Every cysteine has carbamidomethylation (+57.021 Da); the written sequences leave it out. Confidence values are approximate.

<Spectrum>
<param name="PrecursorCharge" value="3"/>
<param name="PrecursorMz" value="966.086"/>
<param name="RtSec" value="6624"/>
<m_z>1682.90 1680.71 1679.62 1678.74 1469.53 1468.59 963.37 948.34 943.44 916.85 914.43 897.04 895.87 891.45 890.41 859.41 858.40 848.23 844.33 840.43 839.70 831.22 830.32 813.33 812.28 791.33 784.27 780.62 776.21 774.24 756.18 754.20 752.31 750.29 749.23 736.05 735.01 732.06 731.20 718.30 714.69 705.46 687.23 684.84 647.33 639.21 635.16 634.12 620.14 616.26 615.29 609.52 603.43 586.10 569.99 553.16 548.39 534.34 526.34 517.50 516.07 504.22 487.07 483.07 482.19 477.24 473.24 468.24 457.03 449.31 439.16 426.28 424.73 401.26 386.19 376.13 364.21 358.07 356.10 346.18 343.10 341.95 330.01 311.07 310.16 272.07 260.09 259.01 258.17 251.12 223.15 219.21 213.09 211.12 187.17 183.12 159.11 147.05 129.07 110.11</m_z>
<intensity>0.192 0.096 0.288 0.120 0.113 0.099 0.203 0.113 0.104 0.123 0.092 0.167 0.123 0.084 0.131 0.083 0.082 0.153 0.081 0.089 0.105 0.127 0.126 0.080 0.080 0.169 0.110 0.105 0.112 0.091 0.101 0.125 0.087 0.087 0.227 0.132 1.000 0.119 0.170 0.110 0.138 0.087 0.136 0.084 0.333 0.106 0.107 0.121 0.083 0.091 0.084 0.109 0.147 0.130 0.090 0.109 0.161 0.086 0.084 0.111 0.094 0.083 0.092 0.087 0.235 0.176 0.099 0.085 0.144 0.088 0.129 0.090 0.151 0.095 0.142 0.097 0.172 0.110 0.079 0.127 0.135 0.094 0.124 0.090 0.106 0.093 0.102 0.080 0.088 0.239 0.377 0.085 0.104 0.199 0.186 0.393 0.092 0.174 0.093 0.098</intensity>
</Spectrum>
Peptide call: EM[+15.9949]VEEDVDAALPLPDEDEEDLSEYK
How sure: 0.99
Alternative assignments: none found
Mods: oxidation on M2
Intensity explained: 30%
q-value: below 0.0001
From protein: Unconventional myosin-VIIa (Myo7a, P97479)
Species: Mus musculus
Order not shown by the fragments: E1-V3, A9-L11, P14-E19
What each peak is: 147.05: y1 +K; 310.16: y2 +Y; 439.16: y3 +E; 526.34: y4 +S; 639.21: y5 +L; 754.20: y6 +D; 1468.59: y12; 735.01: y12 2+; 791.33: y13 2+ +L; 1678.74: y14 +P; 839.70: y14 2+; 376.13: b3 +EM[+15.9949]V; 634.12: b5 +EE; 749.23: b6 +D; 848.23: b7 +V; 963.37: b8 +D; 714.69: b13 2+; 129.07: y1-H2O; 358.07: b3-H2O; 487.07: b4-H2O; 616.26: b5-H2O; 731.20: b6-H2O; 830.32: b7-H2O; 750.29: b6 isotope; 1469.53: y12 isotope

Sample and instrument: The sample originates from Mus musculus. Peptides were produced with trypsin as the protease. Peptides were fragmented with HCD and the spectra were recorded on Orbitrap Fusion Lumos. Fragment masses are of low resolution, good to about 0.5 m/z.